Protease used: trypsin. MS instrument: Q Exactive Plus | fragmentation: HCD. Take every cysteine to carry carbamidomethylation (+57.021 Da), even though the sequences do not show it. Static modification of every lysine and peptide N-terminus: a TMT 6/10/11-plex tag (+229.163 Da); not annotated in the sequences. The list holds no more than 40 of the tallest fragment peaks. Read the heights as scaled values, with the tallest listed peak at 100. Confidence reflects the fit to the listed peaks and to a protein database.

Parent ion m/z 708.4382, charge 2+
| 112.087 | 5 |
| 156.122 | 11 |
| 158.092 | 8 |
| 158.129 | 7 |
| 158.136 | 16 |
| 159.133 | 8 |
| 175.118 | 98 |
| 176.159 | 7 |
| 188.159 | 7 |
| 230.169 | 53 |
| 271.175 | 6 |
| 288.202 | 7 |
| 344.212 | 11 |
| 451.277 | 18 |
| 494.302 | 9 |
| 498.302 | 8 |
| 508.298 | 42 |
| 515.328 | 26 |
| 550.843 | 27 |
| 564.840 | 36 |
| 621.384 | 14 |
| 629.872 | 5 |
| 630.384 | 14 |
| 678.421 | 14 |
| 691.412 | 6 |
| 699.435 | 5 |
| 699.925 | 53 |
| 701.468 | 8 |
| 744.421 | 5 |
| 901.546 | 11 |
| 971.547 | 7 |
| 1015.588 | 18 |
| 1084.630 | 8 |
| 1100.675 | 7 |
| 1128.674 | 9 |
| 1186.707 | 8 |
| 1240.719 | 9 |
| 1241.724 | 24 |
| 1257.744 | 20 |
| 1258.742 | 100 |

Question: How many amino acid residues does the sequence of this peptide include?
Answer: 8 residues in total.

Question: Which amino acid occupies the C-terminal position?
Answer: Arginine (R).

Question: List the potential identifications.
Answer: NKAENLLR - high

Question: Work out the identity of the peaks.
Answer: 175.12 y1 +R, 288.20 y2 +L, 515.33 y4 +NL, 344.21 b1 +N, 701.47 b2 +K, 901.55 b4 +AE, 451.28 b4^2, 1015.59 b5 +N, 508.30 b5^2, 1128.67 b6 +L, 564.84 b6^2, 621.38 b7^2 +L, 158.09 y1-NH3, 271.18 y2-NH3, 498.30 y4-NH3, 1100.68 a6, 699.44 prec-H2O^2, 699.93 prec-NH3^2, 112.09 R-NH3 immonium, 230.17 tag ion